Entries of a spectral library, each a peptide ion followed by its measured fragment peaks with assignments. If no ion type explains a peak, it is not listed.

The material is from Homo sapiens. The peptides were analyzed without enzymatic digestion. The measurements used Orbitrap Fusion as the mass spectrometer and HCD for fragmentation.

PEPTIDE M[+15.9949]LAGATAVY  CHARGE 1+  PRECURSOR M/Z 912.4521
136.077 12 imm. Y
197.129 28 b(2)-64
230.114 19 int. GAT
233.132 80 a(2)
261.127 100 b(2)
268.166 33 b(3)-64
301.153 37 int. AGAT
325.187 30 b(4)-64
332.164 87 b(3)
389.188 17 b(4)
396.227 41 b(5)-64
432.228 29 a(5)
453.243 21 y(4)
460.224 18 b(5)
497.275 18 b(6)-64
543.267 34 b(6)-18
561.278 19 b(6)
614.302 22 b(7)-18
632.312 20 b(7)
Probability: 99%

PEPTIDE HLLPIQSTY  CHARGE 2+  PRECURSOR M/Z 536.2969
84.045 31 imm. Q-17
86.097 91 imm. L/I
101.071 30 imm. Q
110.071 21 imm. H
136.076 67 imm. Y
182.081 100 y(1)
251.151 39 b(2)
283.129 27 y(2)
339.204 12 int. PIQ
346.224 29 b(3)-18
364.235 55 b(3)
386.229 27 b(7)-18(2+)
461.288 22 b(4)
574.373 60 b(5)
702.432 26 b(6)
771.457 22 b(7)-18
789.460 11 b(7)
Probability: 99%

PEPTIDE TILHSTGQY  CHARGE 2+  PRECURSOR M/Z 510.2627
84.045 20 imm. Q-17
86.097 6 imm. L/I
101.071 14 imm. Q
110.071 13 imm. H
136.076 35 imm. Y
182.082 60 y(1)
186.086 4 int. GQ
187.144 100 a(2)
215.139 12 b(2)
225.099 4 int. HS
251.151 13 int. LH
292.129 5 y(2)-18
293.113 13 y(2)-17
338.183 7 int. LHS
350.133 6 y(3)-17
437.288 5 a(4)
465.282 10 b(4)
552.317 4 b(5)
635.351 9 b(6)-18
653.361 4 b(6)
692.367 9 b(7)-18
710.383 12 b(7)
788.357 20 y(7)-17
805.376 9 y(7)
810.442 4 a(8)
838.441 25 b(8)
Probability: 99%